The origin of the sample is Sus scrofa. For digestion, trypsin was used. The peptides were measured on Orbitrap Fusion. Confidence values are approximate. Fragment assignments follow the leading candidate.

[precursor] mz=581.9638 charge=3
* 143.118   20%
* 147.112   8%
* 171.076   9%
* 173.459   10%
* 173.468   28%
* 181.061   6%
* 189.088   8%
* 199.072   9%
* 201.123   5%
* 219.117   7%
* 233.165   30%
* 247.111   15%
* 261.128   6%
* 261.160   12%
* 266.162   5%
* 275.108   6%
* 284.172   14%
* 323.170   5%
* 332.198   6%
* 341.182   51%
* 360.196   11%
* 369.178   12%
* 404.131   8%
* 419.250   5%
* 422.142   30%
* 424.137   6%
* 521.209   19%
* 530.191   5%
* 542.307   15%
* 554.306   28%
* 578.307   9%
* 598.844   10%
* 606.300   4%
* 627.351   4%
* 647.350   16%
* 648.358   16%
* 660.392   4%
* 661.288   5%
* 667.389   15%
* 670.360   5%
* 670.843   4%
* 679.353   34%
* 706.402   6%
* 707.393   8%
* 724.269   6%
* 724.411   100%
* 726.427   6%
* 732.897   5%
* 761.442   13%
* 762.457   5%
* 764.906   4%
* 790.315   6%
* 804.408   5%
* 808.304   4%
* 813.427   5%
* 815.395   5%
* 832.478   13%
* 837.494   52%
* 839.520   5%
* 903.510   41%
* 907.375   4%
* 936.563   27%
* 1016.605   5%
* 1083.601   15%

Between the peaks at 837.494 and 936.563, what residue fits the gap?
The gap equals 99.069 and corresponds to valine (V), which has a residue mass of 99.068.

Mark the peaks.
y1 147.112, a2 189.088, b2-H2O 199.072, internal M[+15.9949]V-CO 219.117, internal M[+15.9949]V 247.111, internal IM[+15.9949] 261.128, y2-H2O 266.162, internal IC[+58.0055] 275.108, y2 284.172, internal IM[+15.9949]V 360.196, b4-H2O 369.178, y8++ 419.250, internal C[+58.0055]IM[+15.9949] 422.142, internal C[+58.0055]IM[+15.9949]V 521.209, b5-H2O 530.191, y10++ 542.307, y5 554.306, y11++ 598.844, y12-CH4SO++ 647.350, b6 661.288, y6 667.389, y12-NH3++ 670.843, y12++ 679.353, y7 724.411, b7-H2O 790.315, y8 837.494, y9 936.563, y10 1083.601

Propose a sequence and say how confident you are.
ESGIC[+58.0055]IM[+15.9949]VLGLGNVHK
Confidence: almost certain
Alternatives: none

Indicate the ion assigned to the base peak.
mz=724.411; ion=y7; description=the last 7 residues (GLGNVHK), charge 1+

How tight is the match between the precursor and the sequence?
Error in ppm: 0.0 (calculated m/z 581.9638).

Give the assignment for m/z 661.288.
The peak at m/z 661.288 is assigned to b6, which represents the first 6 residues (ESGICI), charge 1+.

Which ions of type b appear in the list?
b6.